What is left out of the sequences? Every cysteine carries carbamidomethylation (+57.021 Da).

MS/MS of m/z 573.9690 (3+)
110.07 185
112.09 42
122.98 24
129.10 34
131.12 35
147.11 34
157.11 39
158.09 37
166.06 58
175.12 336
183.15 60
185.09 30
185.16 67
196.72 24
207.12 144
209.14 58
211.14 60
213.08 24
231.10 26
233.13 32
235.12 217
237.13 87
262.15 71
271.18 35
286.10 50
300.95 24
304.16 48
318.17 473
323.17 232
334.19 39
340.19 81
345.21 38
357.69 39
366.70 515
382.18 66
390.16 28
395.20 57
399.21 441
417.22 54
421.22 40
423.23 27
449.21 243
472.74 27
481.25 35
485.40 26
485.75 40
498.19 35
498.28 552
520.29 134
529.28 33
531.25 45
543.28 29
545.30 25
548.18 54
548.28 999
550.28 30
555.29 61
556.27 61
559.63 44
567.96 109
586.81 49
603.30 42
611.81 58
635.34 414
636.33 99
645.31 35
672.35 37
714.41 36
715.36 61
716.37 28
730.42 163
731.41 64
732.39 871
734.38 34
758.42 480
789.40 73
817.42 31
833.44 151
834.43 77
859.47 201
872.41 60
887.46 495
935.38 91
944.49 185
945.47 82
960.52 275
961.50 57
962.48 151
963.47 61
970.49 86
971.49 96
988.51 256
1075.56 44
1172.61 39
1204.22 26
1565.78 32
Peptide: RYEVPLETPHVHSR
ID confidence: 99%
Could also be: -
Chemical formula: C76H118N24O22
Precursor error: -0.0 ppm
Cleavages seen: 11 of 13
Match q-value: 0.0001
Source protein: Lysosomal alpha-glucosidase (GAA, P10253)
Fragment ions: 175.12 is y1, 262.15 is y2, 399.21 is y3, 498.28 is y4, 635.34 is y5, 318.17 is y5^2, 732.39 is y6, 366.70 is y6^2, 417.22 is y7^2, 962.48 is y8, 1075.56 is y9, 1172.61 is y10, 586.81 is y10^2, 449.21 is b3, 548.28 is b4, 323.17 is b5^2, 758.42 is b6, 887.46 is b7, 988.51 is b8, 157.11 is y1-H2O, 158.09 is y1-NH3, 382.18 is y3-NH3, 481.25 is y4-NH3, 715.36 is y6-NH3, 357.69 is y6-H2O^2, 472.74 is y8-H2O^2, 529.28 is y9-H2O^2, 531.25 is b4-NH3, 970.49 is b8-H2O, 971.49 is b8-NH3, 485.75 is b8-H2O^2, 603.30 is b10-NH3^2, 421.22 is a3, 520.29 is a4, 730.42 is a6, 859.47 is a7, 960.52 is a8, 567.96 is prec-H2O^3, 183.15 is int(PL-CO), 207.12 is int(PH-CO), 209.14 is int(HV-CO), 211.14 is int(PL), 213.08 is int(ET-H2O), 231.10 is int(ET), 235.12 is int(PH), 237.13 is int(HV), 334.19 is int(PHV), 340.19 is int(PLE), 110.07 is imm. H, 112.09 is imm. R-NH3

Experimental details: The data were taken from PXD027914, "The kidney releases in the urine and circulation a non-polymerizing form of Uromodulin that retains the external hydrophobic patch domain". Sample: Homo sapiens. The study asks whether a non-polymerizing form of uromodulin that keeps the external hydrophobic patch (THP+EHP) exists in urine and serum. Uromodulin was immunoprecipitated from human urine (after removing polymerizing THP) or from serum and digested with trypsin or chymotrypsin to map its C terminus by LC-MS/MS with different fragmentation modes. Sample conditions: material: urine; method: Orbitrap Exploris 480, FAIMS 3 compensation voltages, 180 min gradient. Proteins were cut into peptides with trypsin. Ions fragmented via HCD.